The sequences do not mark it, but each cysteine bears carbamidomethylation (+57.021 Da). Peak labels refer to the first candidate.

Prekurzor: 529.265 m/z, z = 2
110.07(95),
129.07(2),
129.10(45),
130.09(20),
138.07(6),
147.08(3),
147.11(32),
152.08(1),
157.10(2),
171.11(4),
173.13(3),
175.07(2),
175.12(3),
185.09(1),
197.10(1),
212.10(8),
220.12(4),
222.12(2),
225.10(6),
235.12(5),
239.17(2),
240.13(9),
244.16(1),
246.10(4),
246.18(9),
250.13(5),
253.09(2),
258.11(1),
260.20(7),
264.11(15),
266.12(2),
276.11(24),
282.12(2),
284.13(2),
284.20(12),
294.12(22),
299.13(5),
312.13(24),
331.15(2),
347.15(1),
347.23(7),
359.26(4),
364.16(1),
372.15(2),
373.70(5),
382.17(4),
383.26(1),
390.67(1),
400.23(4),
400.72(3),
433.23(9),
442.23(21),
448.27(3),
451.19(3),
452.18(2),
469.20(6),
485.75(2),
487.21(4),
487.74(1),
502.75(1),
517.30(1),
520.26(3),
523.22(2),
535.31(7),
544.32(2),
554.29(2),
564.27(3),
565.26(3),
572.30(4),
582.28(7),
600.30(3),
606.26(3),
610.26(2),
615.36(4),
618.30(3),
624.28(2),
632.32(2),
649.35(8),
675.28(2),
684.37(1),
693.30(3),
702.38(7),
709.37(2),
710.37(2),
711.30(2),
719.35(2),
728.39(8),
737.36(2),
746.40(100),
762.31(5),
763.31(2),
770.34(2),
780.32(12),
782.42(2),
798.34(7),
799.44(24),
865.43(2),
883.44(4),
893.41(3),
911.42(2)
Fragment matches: 110.07 imm(H), 129.10 y_1-H2O, 130.09 y_1-NH3, 147.08 a_2, 147.11 y_1, 175.07 b_2, 197.10 SH-CO internal, 212.10 PN internal, 225.10 SH internal, 235.12 HP internal, 260.20 y_2, 284.13 a_3, 294.12 b_3-H2O, 299.13 PNS internal, 312.13 b_3, 347.15 b_7-H2O++, 347.23 y_3, 373.70 y_7++, 390.67 b_8-H2O++, 433.23 y_8-H2O++, 442.23 y_8++, 448.27 y_4, 485.75 y_9++, 487.21 PNSTS internal, 517.30 y_5-H2O, 520.26 parent-H2O++, 523.22 b_5, 535.31 y_5, 600.30 PNSTSL internal, 610.26 b_6, 632.32 y_6-NH3, 649.35 y_6, 693.30 b_7-H2O, 711.30 b_7, 728.39 y_7-H2O, 746.40 y_7, 770.34 a_8, 780.32 b_8-H2O, 798.34 b_8, 893.41 b_9-H2O, 911.42 b_9
Suggested sequence: SSHPNSTSLK
Estimated probability: 99%
Explained intensity: 68%; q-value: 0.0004; Species: Homo sapiens; Stretches of unproven order: none

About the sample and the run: organism=Homo sapiens. The study looks for interaction partners that may mediate oncogenesis driven by the FGFR3-TACC3 fusion in lung cancer. FLAG immunoprecipitates from A549 cells expressing FGFR3 or one of two FGFR3-TACC3 fusion variants (FTS, FTL) were analysed by label-free quantitative proteomics. Digestion: trypsin. The instrument in this experiment was Orbitrap Exploris 480; ions were fragmented by HCD.